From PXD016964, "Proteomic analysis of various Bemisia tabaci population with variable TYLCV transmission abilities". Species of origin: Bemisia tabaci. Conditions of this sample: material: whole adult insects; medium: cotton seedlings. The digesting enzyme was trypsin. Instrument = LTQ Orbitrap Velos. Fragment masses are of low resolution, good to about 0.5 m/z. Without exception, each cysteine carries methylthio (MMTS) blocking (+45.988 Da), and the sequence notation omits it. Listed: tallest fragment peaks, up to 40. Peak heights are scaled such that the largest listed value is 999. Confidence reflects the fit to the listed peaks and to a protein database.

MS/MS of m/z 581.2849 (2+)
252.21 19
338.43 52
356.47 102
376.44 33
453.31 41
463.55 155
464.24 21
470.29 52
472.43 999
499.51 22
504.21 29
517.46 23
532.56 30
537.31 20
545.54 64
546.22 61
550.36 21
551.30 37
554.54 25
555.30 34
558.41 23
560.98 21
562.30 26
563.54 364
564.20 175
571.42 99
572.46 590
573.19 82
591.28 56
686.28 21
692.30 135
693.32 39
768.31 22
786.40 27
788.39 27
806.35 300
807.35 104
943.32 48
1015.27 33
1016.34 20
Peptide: AFHNTSQTQK 0.99
PTMs: none
Molecular formula: C49H76N16O17
Mass error: -1.9 ppm
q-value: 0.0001
Source protein: T-complex protein 1 subunit alpha (BEMITA_LOCUS1276, A0A9P0A0V6)
Position in protein: 472-481
Protein's organism: Bemisia tabaci
Residues whose order the peaks leave open: A1-F2, T8-Q9
Assignments:
252.21 19 none
338.43 52 none
356.47 102 b3
376.44 33 none
453.31 41 b4-NH3
463.55 155 none
464.24 21 none
470.29 52 b4
472.43 999 y8++
499.51 22 none
504.21 29 y4
517.46 23 none
532.56 30 none
537.31 20 none
545.54 64 none
546.22 61 none
550.36 21 none
551.30 37 none
554.54 25 none
555.30 34 none
558.41 23 none
560.98 21 none
562.30 26 none
563.54 364 none
564.20 175 none
571.42 99 b5
572.46 590 parent-H2O++
573.19 82 none
591.28 56 y5
686.28 21 none
692.30 135 y6
693.32 39 y6 13C
768.31 22 b7-H2O
786.40 27 b7
788.39 27 y7-H2O
806.35 300 y7
807.35 104 y7 13C
943.32 48 y8
1015.27 33 b9
1016.34 20 b9 13C